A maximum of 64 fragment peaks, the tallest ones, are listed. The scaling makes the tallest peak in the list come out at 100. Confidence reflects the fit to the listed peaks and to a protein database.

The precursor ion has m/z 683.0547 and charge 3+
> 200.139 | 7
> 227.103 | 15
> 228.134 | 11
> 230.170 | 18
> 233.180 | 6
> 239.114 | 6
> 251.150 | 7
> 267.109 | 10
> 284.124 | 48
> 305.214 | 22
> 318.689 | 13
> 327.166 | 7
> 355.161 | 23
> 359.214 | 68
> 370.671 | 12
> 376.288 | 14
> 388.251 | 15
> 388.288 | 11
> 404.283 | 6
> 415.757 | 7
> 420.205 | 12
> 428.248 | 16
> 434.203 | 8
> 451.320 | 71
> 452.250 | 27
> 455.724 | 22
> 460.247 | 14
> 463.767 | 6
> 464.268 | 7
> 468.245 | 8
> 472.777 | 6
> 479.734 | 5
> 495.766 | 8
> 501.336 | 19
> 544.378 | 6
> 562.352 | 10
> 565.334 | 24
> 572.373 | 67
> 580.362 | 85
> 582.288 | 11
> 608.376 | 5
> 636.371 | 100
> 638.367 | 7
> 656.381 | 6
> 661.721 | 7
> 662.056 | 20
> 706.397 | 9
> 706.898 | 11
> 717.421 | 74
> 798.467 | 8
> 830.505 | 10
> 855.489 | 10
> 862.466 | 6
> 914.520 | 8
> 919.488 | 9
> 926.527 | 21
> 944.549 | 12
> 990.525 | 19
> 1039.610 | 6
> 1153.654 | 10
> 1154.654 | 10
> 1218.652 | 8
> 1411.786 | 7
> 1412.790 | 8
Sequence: [TMTpro]-M[Oxidation]LAPEGALNIHEK[TMTpro]
Estimated confidence: 99%
Could also be: none found
Modified residues: a TMTpro tag on the N-terminus, oxidation on M1 and a TMTpro tag on K13
Precursor mass error: -0.3 ppm
Share of listed intensity explained: 78%
Bonds covered: 11 of 12
Protein match: Phosphatidylinositol transfer protein alpha isoform (Pitpna, P16446)
Taxon: Rattus norvegicus
Precursor neutral mass: 2046.142 Da
Residues whose order the peaks leave open: P4-E5
Ion assignments: 451.320 y1; 580.362 y2; 717.421 y3; 359.214 y3++; 830.505 y4; 415.757 y4++; 944.549 y5; 472.777 y5++; 1411.786 y10; 706.397 y10++; 452.250 b1; 565.334 b2; 636.371 b3; 862.466 b5; 919.488 b6; 990.525 b7; 562.352 y2-H2O; 464.268 y5-NH3++; 501.336 b2-CH4SO; 572.373 b3-CH4SO; 798.467 b5-CH4SO; 855.489 b6-CH4SO; 926.527 b7-CH4SO; 1039.610 b8-CH4SO; 1153.654 b9-CH4SO; 608.376 a3; 661.721 precursor-CH4SO+++; 200.139 int LN-CO; 227.103 int PE; 228.134 int LN; 239.114 int HE-CO; 251.150 int IH; 267.109 int HE; 284.124 int PEG; 355.161 int APEG; 468.245 int PEGAL; 582.288 int PEGALN; 305.214 intact tag; 706.898 y10++ isotope; 1154.654 b9-CH4SO isotope; 1412.790 y10 isotope

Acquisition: Sample source (organism): Rattus norvegicus. Experimental condition: material: whole brain. The peptides come from proteins digested with trypsin. Measured on Orbitrap Fusion (HCD).